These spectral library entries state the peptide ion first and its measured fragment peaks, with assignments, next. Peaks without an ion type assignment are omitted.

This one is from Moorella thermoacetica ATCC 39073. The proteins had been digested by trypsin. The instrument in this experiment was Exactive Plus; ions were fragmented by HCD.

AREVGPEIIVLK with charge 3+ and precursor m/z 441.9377
    102.055, 75 (imm. E)
    112.087, 60 (imm. R-NH3)
    129.102, 447 (y1-H2O+)
    130.086, 177 (y1-NH3+)
    147.113, 421 (y1+)
    211.117, 59 (b2-NH3+)
    228.144, 47 (b2+)
    242.186, 60 (y2-H2O+)
    260.196, 421 (y2+)
    284.121, 59 (internal GPE)
    305.668, 60 (b6++)
    326.243, 102 (internal IIV)
    329.191, 68 (a3+)
    338.209, 52 (internal EII-H2O)
    356.218, 40 (internal EII)
    357.186, 188 (b3+)
    359.265, 258 (y3+)
    370.189, 39 (b7++)
    385.221, 51 (internal REV)
    397.262, 80 (y7-H2O++)
    406.267, 142 (y7++)
    428.260, 114 (a4+)
    453.271, 39 (internal PEII)
    455.286, 43 (internal EIIV)
    456.255, 130 (b4+)
    472.349, 289 (y4+)
    485.283, 133 (a5+)
    513.277, 1000 (b5+)
    585.433, 197 (y5+)
    696.466, 122 (y6-H2O+)
    711.375, 122 (a7+)
    714.475, 107 (y6+)
    739.372, 452 (b7+)
    852.457, 77 (b8+)
Chance of being right: 99%

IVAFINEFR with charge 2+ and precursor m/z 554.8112
    84.045, 13 (imm. E-H2O)
    86.097, 1000 (imm. L/I)
    102.055, 10 (imm. E)
    112.087, 10 (imm. R-NH3)
    120.081, 142 (imm. F)
    143.117, 35 (internal VA-CO)
    158.092, 23 (y1-NH3+)
    171.113, 27 (internal VA)
    175.119, 121 (y1+)
    185.164, 801 (a2+)
    191.117, 56 (internal AF-CO)
    213.159, 368 (b2+)
    219.112, 45 (internal AF)
    233.164, 31 (internal FI-CO)
    244.092, 17 (internal NE)
    261.159, 15 (internal FI)
    284.196, 104 (b3+)
    305.160, 28 (y2-NH3+)
    318.181, 15 (internal VAF)
    322.186, 128 (y2+)
    332.196, 17 (internal AFI)
    357.176, 10 (internal INE)
    403.269, 16 (a4+)
    431.263, 12 (b4+)
    451.229, 18 (y3+)
    548.245, 18 (y4-NH3+)
    565.271, 131 (y4+)
    661.329, 12 (y5-NH3+)
    678.354, 181 (y5+)
    825.422, 189 (y6+)
    878.444, 12 (y7-H2O+)
    879.440, 21 (y7-NH3+)
    896.459, 729 (y7+)
    995.529, 81 (y8+)
Chance of being right: 99%

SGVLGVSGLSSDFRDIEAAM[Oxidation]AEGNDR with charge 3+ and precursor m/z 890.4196
    185.165, 64 (internal VL-CO)
    213.160, 59 (internal VL)
    215.139, 85 (internal IE-CO)
    226.118, 83 (b3-H2O+)
    243.134, 108 (internal IE)
    244.129, 927 (b3+)
    270.181, 90 (internal GVL)
    290.146, 98 (y2+)
    301.151, 144 (internal GVSG)
    314.171, 93 (internal IEA)
    329.219, 64 (a4+)
    339.203, 79 (b4-H2O+)
    357.213, 184 (b4+)
    385.209, 115 (internal IEAA)
    386.241, 209 (a5+)
    396.225, 190 (b5-H2O+)
    414.235, 313 (b5+)
    461.212, 188 (y4+)
    485.309, 201 (a6+)
    495.297, 70 (b6-H2O+)
    513.305, 177 (b6+)
    661.287, 106 (y6+)
    744.323, 60 (y7-CH4SO+)
    773.865, 291 (y14-CH4SO++)
    805.865, 394 (y14++)
    815.360, 62 (y8-CH4SO+)
    874.901, 65 (y16-CH4SO++)
    879.358, 73 (y8+)
    906.891, 84 (y16++)
    950.407, 394 (y9+)
    974.950, 73 (y18-CH4SO++)
    1003.465, 275 (y19-CH4SO++)
    1006.953, 92 (y18++)
    1035.465, 405 (y19++)
    1046.981, 826 (y20-CH4SO++)
    1069.970, 80 (y20-H2O++)
    1078.981, 1000 (y20++)
    1096.515, 169 (b22-NH3++)
    1125.025, 701 (b23-NH3++)
    1128.513, 249 (y21++)
    1148.026, 74 (y22-H2O++)
    1157.026, 789 (y22++)
    1181.567, 174 (y23-CH4SO++)
    1213.574, 195 (y23++)
    1362.705, 68 (b14+)
Chance of being right: 99%

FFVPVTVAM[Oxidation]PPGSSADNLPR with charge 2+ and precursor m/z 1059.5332
    155.081, 19 (internal PG)
    169.133, 91 (internal VP-CO)
    171.112, 17 (internal VA)
    175.119, 127 (y1+)
    183.113, 43 (internal VT-H2O)
    183.149, 40 (internal LP-CO)
    197.129, 99 (internal VP)
    201.123, 63 (internal VT)
    211.144, 19 (internal LP)
    267.149, 159 (a2+)
    272.170, 67 (y2+)
    280.166, 95 (internal PVT-H2O)
    295.143, 230 (b2+)
    296.196, 16 (internal VPV)
    298.176, 110 (internal PVT)
    318.147, 23 (internal VAM[Oxidation])
    325.186, 21 (internal NLP)
    385.257, 22 (y3+)
    394.213, 38 (b3+)
    397.245, 68 (internal VPVT)
    419.192, 36 (internal TVAM[Oxidation])
    468.284, 81 (internal PVTVA)
    491.263, 22 (b4+)
    499.298, 170 (y4+)
    555.779, 91 (y11++)
    615.318, 105 (internal PVTVAM[Oxidation])
    673.373, 17 (b6-H2O+)
    830.936, 42 (y17-CH4SO++)
    862.935, 39 (y17++)
    863.432, 57 (y17++ isotope)
    916.443, 67 (y9+)
    1013.505, 91 (y10+)
    1027.541, 63 (precursor-CH4SO++)
    1051.011, 22 (precursor-NH3++)
    1092.541, 57 (y11-H2O+)
    1093.530, 63 (y11-NH3+)
    1110.553, 1000 (y11+)
    1193.585, 80 (y12-CH4SO+)
    1257.598, 124 (y12+)
    1264.625, 122 (y13-CH4SO+)
    1328.628, 177 (y13+)
    1363.695, 48 (y14-CH4SO+)
    1427.690, 50 (y14+)
    1528.735, 65 (y15+)
    1724.859, 80 (y17+)
Chance of being right: 99%

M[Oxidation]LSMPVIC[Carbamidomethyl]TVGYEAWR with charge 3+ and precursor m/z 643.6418
    133.043, 175 (imm. C(cam))
    136.075, 291 (imm. Y)
    158.092, 41 (y1-NH3+)
    159.091, 84 (imm. W)
    173.128, 86 (internal LS-CO)
    175.118, 238 (y1+)
    183.112, 46 (internal LS-H2O)
    193.096, 56 (internal GY-CO)
    197.128, 165 (b2-CH4SO+)
    201.123, 72 (internal LS)
    221.091, 40 (internal GY)
    233.131, 189 (a2+)
    234.090, 40 (internal C[Carbamidomethyl]T-CO)
    244.074, 42 (internal C[Carbamidomethyl]T-H2O)
    261.125, 190 (b2+)
    262.085, 32 (internal C[Carbamidomethyl]T)
    274.121, 37 (internal IC[Carbamidomethyl])
    310.212, 74 (internal PVI)
    328.166, 48 (internal MPV)
    330.146, 91 (b3-H2O+)
    344.168, 65 (y2-NH3+)
    348.157, 67 (b3+)
    350.134, 42 (internal GYE)
    361.197, 72 (y2+)
    415.202, 69 (y3-NH3+)
    429.213, 63 (internal LSMP)
    432.235, 169 (y3+)
    461.186, 127 (b4-H2O+)
    479.198, 102 (b4+)
    561.276, 127 (y4+)
    576.251, 46 (b5+)
    611.319, 53 (b6-CH4SO+)
    647.322, 37 (a6+)
    657.300, 117 (b6-H2O+)
    675.318, 281 (b6+)
    724.332, 183 (y5+)
    770.394, 53 (b7-H2O+)
    781.360, 1000 (y6+)
    880.427, 247 (y7+)
    981.477, 224 (y8+)
    1141.508, 157 (y9+)
    1254.580, 36 (y10+)
Chance of being right: 99%